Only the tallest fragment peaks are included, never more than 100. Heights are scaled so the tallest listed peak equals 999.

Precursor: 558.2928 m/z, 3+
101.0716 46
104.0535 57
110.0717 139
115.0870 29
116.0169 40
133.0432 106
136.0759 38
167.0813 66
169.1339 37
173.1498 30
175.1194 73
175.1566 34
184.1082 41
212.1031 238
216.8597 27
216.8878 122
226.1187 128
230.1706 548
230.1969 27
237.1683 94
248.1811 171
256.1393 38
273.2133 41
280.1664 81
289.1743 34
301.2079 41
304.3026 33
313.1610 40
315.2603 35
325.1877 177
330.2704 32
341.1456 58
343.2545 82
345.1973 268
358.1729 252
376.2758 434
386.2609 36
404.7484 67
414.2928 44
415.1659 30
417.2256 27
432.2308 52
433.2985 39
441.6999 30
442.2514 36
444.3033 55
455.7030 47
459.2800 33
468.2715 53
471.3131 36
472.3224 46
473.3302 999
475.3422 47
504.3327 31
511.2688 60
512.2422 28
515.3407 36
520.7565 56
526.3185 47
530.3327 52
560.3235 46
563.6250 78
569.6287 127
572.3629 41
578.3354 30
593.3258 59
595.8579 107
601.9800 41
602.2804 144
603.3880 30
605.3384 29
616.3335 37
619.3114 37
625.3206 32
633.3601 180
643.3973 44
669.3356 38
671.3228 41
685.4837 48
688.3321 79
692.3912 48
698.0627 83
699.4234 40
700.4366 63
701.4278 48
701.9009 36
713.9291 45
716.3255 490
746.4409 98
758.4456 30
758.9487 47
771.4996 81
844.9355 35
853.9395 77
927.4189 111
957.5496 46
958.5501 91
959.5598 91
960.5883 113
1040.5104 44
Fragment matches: y1 +K(+229.16) = 376.2758; y2 +P = 473.3302; y2 2+ = 237.1683; y3 +C(+57.02) = 633.3601; y4 +L = 746.4409; y6 +PN = 957.5496; b1 +(+229.16)-D = 345.1973; b2 +P = 442.2514; b3 +C(+57.02) = 602.2804; b4 +N = 716.3255; b6 +PN = 927.4189; b7 +L = 1040.5104; y3-NH3 = 616.3335; a4 = 688.3321; int(PNL) = 325.1877; C(cam) immonium = 133.0432; whole tag = 230.1706
Proposed peptide: (+229.16)-DPC(+57.02)NPNLC(+57.02)PK(+229.16) (confident)
Formula: C65[13C]8H119N17[15N]2O21S2
Monoisotopic mass: 1671.8478 Da
Precursor error: +5.2 ppm
Precursor neutral mass: 1671.857 Da
Order not shown by the fragments: P5-N6

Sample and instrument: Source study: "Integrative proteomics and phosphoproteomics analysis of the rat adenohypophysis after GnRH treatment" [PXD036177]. Organism of origin: Rattus norvegicus. The sample: material: adenohypophysis; multiplexed conditions: negative control and GnRH (gonadorelin) treated. Protease: trypsin. Instrument: Q Exactive HF, HCD.